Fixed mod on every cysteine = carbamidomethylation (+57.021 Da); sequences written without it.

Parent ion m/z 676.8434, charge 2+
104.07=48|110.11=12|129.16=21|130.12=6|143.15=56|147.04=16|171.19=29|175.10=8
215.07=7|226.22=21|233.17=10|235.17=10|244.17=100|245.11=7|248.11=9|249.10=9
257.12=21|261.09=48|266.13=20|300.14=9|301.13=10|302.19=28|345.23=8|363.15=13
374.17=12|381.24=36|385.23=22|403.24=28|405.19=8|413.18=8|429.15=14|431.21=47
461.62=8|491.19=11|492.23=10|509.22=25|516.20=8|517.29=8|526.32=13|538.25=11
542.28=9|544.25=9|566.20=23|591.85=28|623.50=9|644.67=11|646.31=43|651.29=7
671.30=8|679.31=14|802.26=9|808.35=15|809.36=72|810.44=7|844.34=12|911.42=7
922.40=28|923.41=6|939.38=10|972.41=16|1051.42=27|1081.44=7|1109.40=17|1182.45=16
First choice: GLMEIYHQHPK, 99%
Chemical formula: C61H93N17O16S | Theoretical neutral mass: 1351.6707 Da | Precursor mass error: +1.1 ppm | Protein: Uncharacterized protein (SPN3US_0178, G5DES1) | Location: 105-115 | Taxon: Salmonella phage | Neutral mass: 1351.672 Da | Residues the ladder does not order: G1-L2
Annotated peaks:
104.07=48 "immonium M"|110.11=12 "immonium H"|129.16=21 "y1-18"|130.12=6 "unassigned"|143.15=56 "a2"|147.04=16 "y1"|171.19=29 "b2"|175.10=8 "unassigned"
215.07=7 "unassigned"|226.22=21 "y2-18"|233.17=10 "unassigned"|235.17=10 "unassigned"|244.17=100 "y2"|245.11=7 "unassigned"|248.11=9 "unassigned"|249.10=9 "unassigned"
257.12=21 "unassigned"|261.09=48 "unassigned"|266.13=20 "unassigned"|300.14=9 "unassigned"|301.13=10 "unassigned"|302.19=28 "b3"|345.23=8 "unassigned"|363.15=13 "y3-18"
374.17=12 "unassigned"|381.24=36 "y3"|385.23=22 "unassigned"|403.24=28 "a4"|405.19=8 "y6(2+)"|413.18=8 "b4-18"|429.15=14 "unassigned"|431.21=47 "b4"
461.62=8 "y7(2+)"|491.19=11 "y4-18"|492.23=10 "unassigned"|509.22=25 "y4"|516.20=8 "a5"|517.29=8 "unassigned"|526.32=13 "b5-18 or y8(2+)"|538.25=11 "unassigned"
542.28=9 "unassigned"|544.25=9 "b5"|566.20=23 "unassigned"|591.85=28 "y9(2+)"|623.50=9 "unassigned"|644.67=11 "unassigned"|646.31=43 "y5"|651.29=7 "unassigned"
671.30=8 "unassigned"|679.31=14 "unassigned"|802.26=9 "unassigned"|808.35=15 "unassigned"|809.36=72 "y6"|810.44=7 "y6 isotope"|844.34=12 "b7"|911.42=7 "unassigned"
922.40=28 "y7"|923.41=6 "y7 isotope"|939.38=10 "unassigned"|972.41=16 "b8"|1051.42=27 "y8"|1081.44=7 "a9"|1109.40=17 "b9"|1182.45=16 "y9"

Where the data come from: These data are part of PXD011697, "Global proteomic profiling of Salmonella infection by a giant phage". Taxonomy: Salmonella phage SPN3US. Protease for the digest: trypsin. Instrument used: Orbitrap Fusion Lumos. The fragment scans are low resolution (about ±0.5 m/z).